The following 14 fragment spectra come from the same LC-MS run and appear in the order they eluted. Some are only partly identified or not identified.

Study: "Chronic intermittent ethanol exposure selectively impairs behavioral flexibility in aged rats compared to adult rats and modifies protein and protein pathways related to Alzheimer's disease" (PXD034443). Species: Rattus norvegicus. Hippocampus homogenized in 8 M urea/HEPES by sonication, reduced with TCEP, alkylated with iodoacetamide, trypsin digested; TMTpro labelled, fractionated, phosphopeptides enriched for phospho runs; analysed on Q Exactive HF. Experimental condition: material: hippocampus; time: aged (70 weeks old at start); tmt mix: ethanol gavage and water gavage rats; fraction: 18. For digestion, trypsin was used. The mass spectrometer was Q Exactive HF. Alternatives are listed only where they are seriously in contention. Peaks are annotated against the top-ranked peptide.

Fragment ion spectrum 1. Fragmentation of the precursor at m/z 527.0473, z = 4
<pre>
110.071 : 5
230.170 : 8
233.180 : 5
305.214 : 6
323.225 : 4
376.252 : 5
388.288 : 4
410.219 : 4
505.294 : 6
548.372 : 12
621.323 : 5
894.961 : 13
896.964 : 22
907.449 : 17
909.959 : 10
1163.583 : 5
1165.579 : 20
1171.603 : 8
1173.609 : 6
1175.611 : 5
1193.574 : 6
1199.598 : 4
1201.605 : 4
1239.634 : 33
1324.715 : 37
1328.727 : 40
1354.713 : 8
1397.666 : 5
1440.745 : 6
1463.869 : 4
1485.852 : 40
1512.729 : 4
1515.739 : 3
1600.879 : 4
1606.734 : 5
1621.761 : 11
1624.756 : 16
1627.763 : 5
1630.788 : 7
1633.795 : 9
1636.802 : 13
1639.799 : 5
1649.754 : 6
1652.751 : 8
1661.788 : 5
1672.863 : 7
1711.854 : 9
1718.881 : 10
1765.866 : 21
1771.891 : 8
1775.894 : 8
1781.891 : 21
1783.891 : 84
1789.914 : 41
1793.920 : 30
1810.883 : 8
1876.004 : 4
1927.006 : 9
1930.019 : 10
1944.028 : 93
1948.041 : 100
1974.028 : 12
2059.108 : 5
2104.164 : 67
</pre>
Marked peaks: no assignments
Candidates, best first: none found

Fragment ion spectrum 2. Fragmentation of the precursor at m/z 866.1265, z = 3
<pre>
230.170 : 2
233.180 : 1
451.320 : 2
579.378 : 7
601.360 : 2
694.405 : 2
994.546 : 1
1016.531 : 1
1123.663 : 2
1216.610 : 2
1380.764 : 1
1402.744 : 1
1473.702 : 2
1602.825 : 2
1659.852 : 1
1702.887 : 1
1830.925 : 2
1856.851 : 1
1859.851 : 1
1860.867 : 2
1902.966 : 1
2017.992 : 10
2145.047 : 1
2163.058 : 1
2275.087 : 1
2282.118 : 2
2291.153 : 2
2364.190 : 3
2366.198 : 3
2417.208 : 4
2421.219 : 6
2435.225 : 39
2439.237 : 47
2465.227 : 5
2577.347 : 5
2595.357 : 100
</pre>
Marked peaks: y1 (451.32), y3 (579.38), y4 (694.41), y8 (994.55), y10 (1216.61), y13 (1473.70), y17 (1859.85), b5 (1123.66), b8 (1380.76), b10 (1602.83), b11 (1659.85), b14 (1902.97), b15 (2017.99), y17 M+1 (1860.87)
Candidates, best first: {"[+304.2071]-K[+304.2071]EAGEGAEAEGATADGAK[+304.2071] + a sodium ion in place of a proton (+21.982 Da) (site open)": "uncertain"}

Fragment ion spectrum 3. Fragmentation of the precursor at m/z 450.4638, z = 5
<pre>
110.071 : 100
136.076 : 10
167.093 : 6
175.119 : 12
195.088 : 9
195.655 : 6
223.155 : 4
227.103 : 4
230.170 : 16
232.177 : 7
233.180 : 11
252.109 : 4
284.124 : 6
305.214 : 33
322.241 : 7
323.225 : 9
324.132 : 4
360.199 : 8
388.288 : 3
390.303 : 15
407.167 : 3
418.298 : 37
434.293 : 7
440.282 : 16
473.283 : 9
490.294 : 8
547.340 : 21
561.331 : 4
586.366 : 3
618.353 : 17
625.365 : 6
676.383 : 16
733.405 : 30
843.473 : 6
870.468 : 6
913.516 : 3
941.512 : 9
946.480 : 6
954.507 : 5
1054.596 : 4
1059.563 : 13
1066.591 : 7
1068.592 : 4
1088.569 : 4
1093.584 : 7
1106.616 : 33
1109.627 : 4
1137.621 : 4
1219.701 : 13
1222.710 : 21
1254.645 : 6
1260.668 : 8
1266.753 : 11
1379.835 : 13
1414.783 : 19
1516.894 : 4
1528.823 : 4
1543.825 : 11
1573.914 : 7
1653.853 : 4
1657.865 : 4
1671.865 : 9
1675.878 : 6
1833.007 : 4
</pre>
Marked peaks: y1 (175.12), y4 (490.29), y5 (618.35), y6^2+ (360.20), y9 (1379.84), b1 (418.30), a1 (390.30), imm Y (136.08), intact tag (305.21)
Candidates, best first: {"[+304.2071]-LYWTDIK[+304.2071]TQTITR with an M+1 precursor": "favoured", "[+304.2071]-IEQPLRTGVQVARASYR": "outside chance"}
More than one sequence is compatible with the scan.

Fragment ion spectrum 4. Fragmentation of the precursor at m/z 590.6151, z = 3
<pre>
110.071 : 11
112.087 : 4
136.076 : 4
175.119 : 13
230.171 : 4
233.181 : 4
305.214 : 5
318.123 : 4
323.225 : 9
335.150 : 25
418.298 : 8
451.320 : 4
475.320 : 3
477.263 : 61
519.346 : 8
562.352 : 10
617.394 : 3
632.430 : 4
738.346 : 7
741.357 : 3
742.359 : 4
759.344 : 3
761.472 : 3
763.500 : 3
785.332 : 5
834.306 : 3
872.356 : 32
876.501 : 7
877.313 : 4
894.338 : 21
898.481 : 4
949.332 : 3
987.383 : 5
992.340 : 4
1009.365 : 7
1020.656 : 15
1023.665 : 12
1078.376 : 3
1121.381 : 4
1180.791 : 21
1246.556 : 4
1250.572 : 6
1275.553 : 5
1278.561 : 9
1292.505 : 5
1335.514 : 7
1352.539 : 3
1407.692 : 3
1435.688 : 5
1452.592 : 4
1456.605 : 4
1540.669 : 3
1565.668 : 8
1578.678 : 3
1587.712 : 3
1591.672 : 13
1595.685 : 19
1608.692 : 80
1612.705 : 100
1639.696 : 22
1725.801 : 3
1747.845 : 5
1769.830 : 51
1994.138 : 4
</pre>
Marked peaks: y1 (175.12), y2 (335.15), y6 (785.33), y7 (872.36), y8 (1009.37), y11 (1352.54), b1 (418.30), b2 (519.35), b3 (632.43), b4 (761.47), b5 (898.48), b10 (1435.69), y2-NH3 (318.12), y8-NH3 (992.34), y9-NH3 (1121.38), y11-NH3 (1335.51), a10 (1407.69), precursor (1769.83), imm R-NH3 (112.09), imm Y (136.08), intact tag (305.21)
Candidates, best first: {"[+304.2071]-LTLEDSGTYEC[+57.0215]R + a sodium ion in place of a proton (+21.982 Da) (site open)": "probable"}

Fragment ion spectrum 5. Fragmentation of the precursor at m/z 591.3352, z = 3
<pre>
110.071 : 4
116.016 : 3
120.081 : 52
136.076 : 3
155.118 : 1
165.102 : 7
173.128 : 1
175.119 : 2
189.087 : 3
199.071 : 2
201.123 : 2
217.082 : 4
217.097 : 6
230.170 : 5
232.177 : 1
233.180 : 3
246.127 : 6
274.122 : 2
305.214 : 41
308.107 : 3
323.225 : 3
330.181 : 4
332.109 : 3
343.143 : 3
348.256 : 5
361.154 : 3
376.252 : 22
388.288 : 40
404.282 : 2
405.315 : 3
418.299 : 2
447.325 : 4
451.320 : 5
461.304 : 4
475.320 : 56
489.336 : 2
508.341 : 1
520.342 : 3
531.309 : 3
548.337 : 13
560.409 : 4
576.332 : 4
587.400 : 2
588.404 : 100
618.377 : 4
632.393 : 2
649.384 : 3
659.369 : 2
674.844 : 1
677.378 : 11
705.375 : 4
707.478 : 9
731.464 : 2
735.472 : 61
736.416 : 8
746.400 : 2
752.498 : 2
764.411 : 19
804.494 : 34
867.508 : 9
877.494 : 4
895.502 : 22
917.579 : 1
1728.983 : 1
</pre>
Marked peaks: y1 (451.32), y2 (548.34), y3 (677.38), y4 (764.41), y5 (877.49), b1 (376.25), b2 (475.32), b3 (588.40), b4 (735.47), b5 (895.50), y2-NH3 (531.31), y3-H2O (659.37), y4-H2O (746.40), a1 (348.26), a2 (447.33), a3 (560.41), a4 (707.48), a5 (867.51), LS-CO internal (173.13), SE-CO internal (189.09), SE-H2O internal (199.07), LS internal (201.12), SE internal (217.08), C[+57.0215]L-CO internal (246.13), C[+57.0215]L internal (274.12), FC[+57.0215] internal (308.11), C[+57.0215]LS-H2O internal (343.14), C[+57.0215]LS internal (361.15), imm F (120.08), intact tag (305.21)
Candidates, best first: {"[+304.2071]-AVLFC[+57.0215]LSED[-18.0106]K[+304.2071]": "probable"}
Calculated monoisotopic mass: 1770.9835 Da
Cleavages seen: 9 of 9
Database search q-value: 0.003
Order not fixed by the main ion series: none

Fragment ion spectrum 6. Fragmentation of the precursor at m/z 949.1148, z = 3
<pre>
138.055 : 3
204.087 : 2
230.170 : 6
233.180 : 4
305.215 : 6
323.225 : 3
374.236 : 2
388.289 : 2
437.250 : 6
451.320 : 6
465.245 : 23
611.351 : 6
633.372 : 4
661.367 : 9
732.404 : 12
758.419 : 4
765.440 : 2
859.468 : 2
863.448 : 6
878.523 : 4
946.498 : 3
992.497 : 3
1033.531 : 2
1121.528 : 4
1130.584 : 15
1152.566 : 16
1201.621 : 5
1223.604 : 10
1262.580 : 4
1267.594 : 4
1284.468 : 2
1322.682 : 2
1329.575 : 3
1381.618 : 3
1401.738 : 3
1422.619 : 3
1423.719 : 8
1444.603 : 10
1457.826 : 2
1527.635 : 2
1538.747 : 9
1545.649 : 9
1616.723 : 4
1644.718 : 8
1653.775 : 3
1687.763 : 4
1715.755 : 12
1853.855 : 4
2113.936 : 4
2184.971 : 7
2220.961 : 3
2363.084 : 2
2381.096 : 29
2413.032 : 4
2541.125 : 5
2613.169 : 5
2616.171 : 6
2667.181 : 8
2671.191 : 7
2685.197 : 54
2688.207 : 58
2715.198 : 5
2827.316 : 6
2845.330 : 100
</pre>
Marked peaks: y1 (451.32), y2 (611.35), y3 (758.42), y4 (859.47), y5 (946.50), y6 (1033.53), y7 (1130.58), y8 (1201.62), y10 (1401.74), y12 (1653.78), y14 (1853.86), y16 (2113.94), y17 (2184.97), y19 (2381.10), b1 (465.25), b3 (661.37), b4 (732.40), b5 (863.45), b7 (1121.53), b9 (1329.58), b10 (1444.60), b11 (1545.65), b12 (1644.72), b13 (1715.76), y19-H2O (2363.08), b11-H2O (1527.64), a1 (437.25), a3 (633.37), a12 (1616.72), a13 (1687.76), precursor (2845.33), intact tag (305.22)
Candidates, best first: {"[+304.2071]-C[+57.0215]PVAMEEADDTVAPSSTFC[+57.0215]K[+304.2071] with a sodium ion in place of a proton (+21.982 Da) (unlocalised)": "probable"}

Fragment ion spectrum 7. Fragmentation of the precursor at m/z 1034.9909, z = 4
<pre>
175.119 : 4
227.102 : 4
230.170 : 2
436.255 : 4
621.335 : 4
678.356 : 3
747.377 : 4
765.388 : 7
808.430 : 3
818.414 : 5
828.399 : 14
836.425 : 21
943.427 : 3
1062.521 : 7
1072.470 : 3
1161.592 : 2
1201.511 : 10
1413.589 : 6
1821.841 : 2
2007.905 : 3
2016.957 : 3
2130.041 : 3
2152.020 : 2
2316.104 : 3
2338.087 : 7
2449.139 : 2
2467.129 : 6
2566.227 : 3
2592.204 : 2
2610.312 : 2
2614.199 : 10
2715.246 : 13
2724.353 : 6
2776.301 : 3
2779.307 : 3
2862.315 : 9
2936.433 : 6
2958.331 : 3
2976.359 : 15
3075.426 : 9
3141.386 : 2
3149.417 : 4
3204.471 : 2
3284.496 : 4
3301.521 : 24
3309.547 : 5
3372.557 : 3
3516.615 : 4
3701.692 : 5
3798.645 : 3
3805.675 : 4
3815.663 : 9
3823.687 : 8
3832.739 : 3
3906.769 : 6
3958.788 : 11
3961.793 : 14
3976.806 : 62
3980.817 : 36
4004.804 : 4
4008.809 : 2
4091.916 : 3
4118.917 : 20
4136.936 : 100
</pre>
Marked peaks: y1 (175.12), y6 (828.40), y7 (943.43), y8 (1072.47), y9 (1201.51), y11 (1413.59), y14 (2016.96), y15 (2130.04), y17 (2316.10), y18 (2467.13), y19 (2614.20), y20 (2715.25), y21 (2862.32), y22 (2976.36), y23 (3075.43), y24 (3204.47), y25 (3301.52), y26 (3372.56), y28 (3516.62), y30 (3701.69), b1 (436.26), b3 (621.34), b4 (678.36), b5 (765.39), b6 (836.43), b8 (1062.52), b9 (1161.59), b14 (1821.84), b16 (2007.91), b19 (2610.31), b20 (2724.35), b22 (2936.43), b25 (3309.55), y18-H2O (2449.14), y22-H2O (2958.33), y25-NH3 (3284.50), b5-H2O (747.38), b6-H2O (818.41), a6 (808.43), precursor (4136.94), PE internal (227.10)
Candidates, best first: {"[+304.2071]-MGQGSAPEVNFTFEGEIGK[+304.2071]NPDEEDNTFYQR with a sodium ion in place of a proton (+21.982 Da); the site is not settled": "probable"}

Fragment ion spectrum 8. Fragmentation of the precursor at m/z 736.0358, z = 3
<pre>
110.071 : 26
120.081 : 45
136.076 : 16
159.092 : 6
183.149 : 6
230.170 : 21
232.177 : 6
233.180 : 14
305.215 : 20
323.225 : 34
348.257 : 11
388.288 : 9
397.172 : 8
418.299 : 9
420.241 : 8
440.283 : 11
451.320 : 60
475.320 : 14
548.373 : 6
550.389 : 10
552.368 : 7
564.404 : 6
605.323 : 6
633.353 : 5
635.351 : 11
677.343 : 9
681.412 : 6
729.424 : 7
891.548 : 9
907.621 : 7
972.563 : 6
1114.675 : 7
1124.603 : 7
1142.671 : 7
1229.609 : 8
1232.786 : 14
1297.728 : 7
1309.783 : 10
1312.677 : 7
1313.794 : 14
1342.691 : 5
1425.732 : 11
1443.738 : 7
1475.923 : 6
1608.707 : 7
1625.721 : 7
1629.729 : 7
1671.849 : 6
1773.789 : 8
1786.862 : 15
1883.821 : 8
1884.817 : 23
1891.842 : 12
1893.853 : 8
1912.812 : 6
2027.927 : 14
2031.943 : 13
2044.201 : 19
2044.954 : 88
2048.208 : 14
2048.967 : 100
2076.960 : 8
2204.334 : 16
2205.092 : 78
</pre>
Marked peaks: no assignments
Candidates, best first: unidentified

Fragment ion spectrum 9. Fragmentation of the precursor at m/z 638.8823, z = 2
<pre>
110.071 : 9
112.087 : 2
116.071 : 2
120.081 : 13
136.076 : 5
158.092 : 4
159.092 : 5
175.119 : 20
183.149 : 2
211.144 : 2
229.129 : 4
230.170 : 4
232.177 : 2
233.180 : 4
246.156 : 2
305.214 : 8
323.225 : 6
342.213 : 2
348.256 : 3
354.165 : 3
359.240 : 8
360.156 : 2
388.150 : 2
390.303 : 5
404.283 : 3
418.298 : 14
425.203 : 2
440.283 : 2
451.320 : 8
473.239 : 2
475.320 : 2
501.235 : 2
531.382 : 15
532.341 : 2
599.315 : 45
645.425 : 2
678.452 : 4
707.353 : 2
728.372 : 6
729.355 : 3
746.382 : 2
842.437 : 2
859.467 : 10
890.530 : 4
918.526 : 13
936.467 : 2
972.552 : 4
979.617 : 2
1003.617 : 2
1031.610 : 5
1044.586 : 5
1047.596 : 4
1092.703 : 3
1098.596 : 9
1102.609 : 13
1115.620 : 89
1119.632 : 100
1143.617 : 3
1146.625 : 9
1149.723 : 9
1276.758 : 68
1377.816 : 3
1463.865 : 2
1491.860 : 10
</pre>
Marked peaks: y1 (175.12), y2 (246.16), y3 (359.24), y5 (599.32), y6 (746.38), y7 (859.47), b1 (418.30), b2 (531.38), b3 (678.45), b5 (918.53), b6 (1031.61), y1-NH3 (158.09), y2-NH3 (229.13), y3-NH3 (342.21), y6-H2O (728.37), y6-NH3 (729.36), y7-NH3 (842.44), a1 (390.30), a5 (890.53), a6 (1003.62), precursor (1276.76), E[-18.0106]EL internal (354.17), FE[-18.0106]E internal (388.15), E[-18.0106]ELA internal (425.20), LFE[-18.0106]E internal (501.24), imm R-NH3 (112.09), imm F (120.08), intact tag (305.21)
Candidates, best first: {"[+304.2071]-LLFE[-18.0106]ELAR": "uncertain", "[+304.2071]-LLFEE[-18.0106]LAR": "uncertain"}
The doubt is over which residue is modified.

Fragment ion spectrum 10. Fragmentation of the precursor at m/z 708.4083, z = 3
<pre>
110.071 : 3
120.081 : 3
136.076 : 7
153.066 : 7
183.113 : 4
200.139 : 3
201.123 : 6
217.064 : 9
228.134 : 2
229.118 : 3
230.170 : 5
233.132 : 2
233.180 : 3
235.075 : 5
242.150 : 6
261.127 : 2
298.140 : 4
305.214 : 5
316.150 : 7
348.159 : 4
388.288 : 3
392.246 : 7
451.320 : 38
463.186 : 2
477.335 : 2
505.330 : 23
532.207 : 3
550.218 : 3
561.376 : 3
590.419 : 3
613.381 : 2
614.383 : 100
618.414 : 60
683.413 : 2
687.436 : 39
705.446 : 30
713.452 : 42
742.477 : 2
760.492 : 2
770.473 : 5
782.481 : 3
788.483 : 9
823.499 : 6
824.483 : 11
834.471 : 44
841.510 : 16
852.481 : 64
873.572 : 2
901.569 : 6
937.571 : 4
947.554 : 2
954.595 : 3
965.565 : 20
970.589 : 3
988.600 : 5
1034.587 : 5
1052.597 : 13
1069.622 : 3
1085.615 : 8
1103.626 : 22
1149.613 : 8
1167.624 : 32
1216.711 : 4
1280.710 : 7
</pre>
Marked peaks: y1 (451.32), y2 (614.38), y3 (713.45), y4 (841.51), y5 (954.60), y6 (1069.62), b1 (392.25), b2 (505.33), b3 (618.41), b4 (705.45), b5 (852.48), b6 (965.57), b7 (1052.60), b8 (1167.62), b9 (1280.71), y4-H2O (823.50), y4-NH3 (824.48), y5-NH3 (937.57), b4-H2O (687.44), b5-CH4SO (788.48), b5-H2O (834.47), b6-CH4SO (901.57), b6-H2O (947.55), b7-CH4SO (988.60), b7-H2O (1034.59), b8-CH4SO (1103.63), b8-H2O (1149.61), b9-CH4SO (1216.71), a2 (477.34), a3 (590.42), LS-H2O internal (183.11), QV-CO internal (200.14), LS internal (201.12), SM[+15.9949]-H2O internal (217.06), QV internal (228.13), DL internal (229.12), M[+15.9949]L-CO internal (233.13), SM[+15.9949] internal (235.08), LQ internal (242.15), M[+15.9949]L internal (261.13), LSD-H2O internal (298.14), LSD internal (316.15), LSM[+15.9949] internal (348.16), M[+15.9949]LSD internal (463.19), imm Y (136.08), intact tag (305.21)
Candidates, best first: {"[+304.2071]-SLLSM[+15.9949]LSDLQVYK[+304.2071] with an M+2 precursor": "secure"}
Calculated monoisotopic mass: 2120.2048 Da
Cleavages seen: 12 of 12
Order not fixed by the main ion series: none

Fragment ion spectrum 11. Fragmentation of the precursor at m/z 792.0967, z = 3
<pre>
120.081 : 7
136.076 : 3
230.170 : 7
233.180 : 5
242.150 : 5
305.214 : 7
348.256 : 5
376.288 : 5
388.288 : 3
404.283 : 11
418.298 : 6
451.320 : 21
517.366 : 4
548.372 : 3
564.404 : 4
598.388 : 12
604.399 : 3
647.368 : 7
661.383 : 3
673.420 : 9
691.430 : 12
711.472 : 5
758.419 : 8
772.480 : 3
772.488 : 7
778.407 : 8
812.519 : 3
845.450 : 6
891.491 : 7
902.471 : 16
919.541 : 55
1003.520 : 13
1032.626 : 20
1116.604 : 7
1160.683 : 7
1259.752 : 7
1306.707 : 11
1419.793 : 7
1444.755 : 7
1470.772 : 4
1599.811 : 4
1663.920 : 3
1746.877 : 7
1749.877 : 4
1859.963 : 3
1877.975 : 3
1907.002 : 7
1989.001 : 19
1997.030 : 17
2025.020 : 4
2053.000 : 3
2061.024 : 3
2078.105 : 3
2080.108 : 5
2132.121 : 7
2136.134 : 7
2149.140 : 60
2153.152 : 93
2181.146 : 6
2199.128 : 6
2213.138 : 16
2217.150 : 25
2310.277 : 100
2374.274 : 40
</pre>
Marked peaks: y1 (451.32), y2 (564.40), y3 (711.47), y4 (812.52), b1 (404.28), y15-CH4SO (1907.00), b13-CH4SO (1599.81), b14-CH4SO (1746.88), b15-CH4SO (1859.96), a1 (376.29), precursor (2374.27), imm F (120.08), intact tag (305.21)
Candidates, best first: {"[+304.2071]-VNEM[+15.9949]IIGGGMAFTFLK[+304.2071] plus a sodium ion in place of a proton (+21.982 Da), site not determined": "outside chance", "[+304.2071]-VNEMIIGGGM[+15.9949]AFTFLK[+304.2071], carrying a sodium ion in place of a proton (+21.982 Da) at an undetermined site": "outside chance"}
The doubt is over which residue is modified.

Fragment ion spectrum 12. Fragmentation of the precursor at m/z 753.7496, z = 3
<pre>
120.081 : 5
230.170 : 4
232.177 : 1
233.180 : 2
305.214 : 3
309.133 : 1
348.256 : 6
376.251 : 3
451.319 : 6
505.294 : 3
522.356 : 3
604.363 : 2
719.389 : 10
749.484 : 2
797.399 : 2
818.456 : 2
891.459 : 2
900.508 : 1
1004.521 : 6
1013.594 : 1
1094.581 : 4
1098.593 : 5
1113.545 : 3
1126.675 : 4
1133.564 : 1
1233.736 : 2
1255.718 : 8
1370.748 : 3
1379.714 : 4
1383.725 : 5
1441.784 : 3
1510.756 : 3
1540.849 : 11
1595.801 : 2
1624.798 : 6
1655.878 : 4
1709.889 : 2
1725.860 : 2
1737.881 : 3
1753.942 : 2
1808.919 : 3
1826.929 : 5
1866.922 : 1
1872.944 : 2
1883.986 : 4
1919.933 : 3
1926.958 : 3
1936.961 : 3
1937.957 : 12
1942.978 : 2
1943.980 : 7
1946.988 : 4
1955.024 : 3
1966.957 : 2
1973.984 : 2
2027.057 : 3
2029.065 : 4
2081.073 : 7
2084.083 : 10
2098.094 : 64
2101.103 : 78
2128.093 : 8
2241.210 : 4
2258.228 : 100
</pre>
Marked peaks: y1 (451.32), y2 (522.36), y4 (749.48), y5 (900.51), y6 (1013.59), y7 (1126.68), y8 (1255.72), y9 (1370.75), y10 (1441.78), y11 (1540.85), y12 (1655.88), y14 (1883.99), b1 (376.25), b2 (505.29), b3 (604.36), b4 (719.39), b5 (818.46), b7 (1004.52), b8 (1133.56), b11 (1510.76), b12 (1624.80), b13 (1737.88), b14 (1808.92), a1 (348.26), a13 (1709.89), intact tag (305.21)
Candidates, best first: {"[+304.2071]-AEVDVADELLENLAK[+304.2071] + a sodium ion in place of a proton (+21.982 Da) (site open)": "probable"}

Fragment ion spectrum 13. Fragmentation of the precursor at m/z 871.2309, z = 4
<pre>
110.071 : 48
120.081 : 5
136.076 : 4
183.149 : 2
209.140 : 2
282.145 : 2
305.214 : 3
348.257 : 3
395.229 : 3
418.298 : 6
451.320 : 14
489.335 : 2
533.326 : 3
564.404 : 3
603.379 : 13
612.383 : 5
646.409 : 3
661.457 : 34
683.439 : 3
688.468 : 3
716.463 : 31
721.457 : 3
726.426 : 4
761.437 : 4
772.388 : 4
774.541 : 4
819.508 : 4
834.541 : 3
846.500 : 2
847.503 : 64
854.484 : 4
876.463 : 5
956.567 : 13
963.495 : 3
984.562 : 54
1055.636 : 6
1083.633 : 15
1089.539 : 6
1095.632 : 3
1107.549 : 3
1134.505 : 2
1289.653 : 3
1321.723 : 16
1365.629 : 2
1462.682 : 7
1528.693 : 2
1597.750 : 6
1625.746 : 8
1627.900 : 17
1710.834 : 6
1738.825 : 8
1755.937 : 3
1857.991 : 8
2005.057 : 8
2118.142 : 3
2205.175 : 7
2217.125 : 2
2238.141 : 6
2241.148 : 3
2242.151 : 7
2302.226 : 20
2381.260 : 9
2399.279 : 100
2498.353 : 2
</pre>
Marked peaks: y1 (451.32), y2 (564.40), y3 (661.46), y4 (774.54), y11 (1627.90), y13 (1857.99), y14 (2005.06), y15 (2118.14), y16 (2205.18), y17 (2302.23), y18 (2399.28), y19 (2498.35), b1 (418.30), b2 (489.34), b3 (603.38), b4 (716.46), b5 (847.50), b6 (984.56), b7 (1083.63), b17 (2217.13), y18-H2O (2381.26), b13-H2O^2+ (854.48), a4 (688.47), a5 (819.51), a6 (956.57), a7 (1055.64), PPS internal (282.15), PPSL internal (395.23), imm H (110.07), imm F (120.08), imm Y (136.08), intact tag (305.21)
Candidates, best first: {"[+304.2071]-IANLMHVPPSLFTEPNEISQYLPIK[+304.2071] + a sodium ion in place of a proton (+21.982 Da) (site open)": "probable"}

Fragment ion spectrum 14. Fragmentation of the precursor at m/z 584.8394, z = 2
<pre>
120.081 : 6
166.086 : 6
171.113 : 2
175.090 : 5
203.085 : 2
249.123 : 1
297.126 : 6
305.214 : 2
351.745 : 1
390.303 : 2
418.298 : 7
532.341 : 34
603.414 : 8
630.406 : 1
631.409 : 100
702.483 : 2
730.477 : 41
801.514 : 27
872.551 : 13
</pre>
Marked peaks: y1 (166.09), y2 (297.13), b1 (418.30), b2 (532.34), b3 (631.41), b4 (730.48), b5 (801.51), b6 (872.55), a1 (390.30), a3 (603.41), a4 (702.48), VA internal (171.11), AM-CO internal (175.09), AM internal (203.09), imm F (120.08), intact tag (305.21)
Candidates, best first: {"[+304.2071]-INVVAAMF": "secure"}
Calculated monoisotopic mass: 1167.6647 Da
Cleavages seen: 7 of 7
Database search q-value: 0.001
Order not fixed by the main ion series: none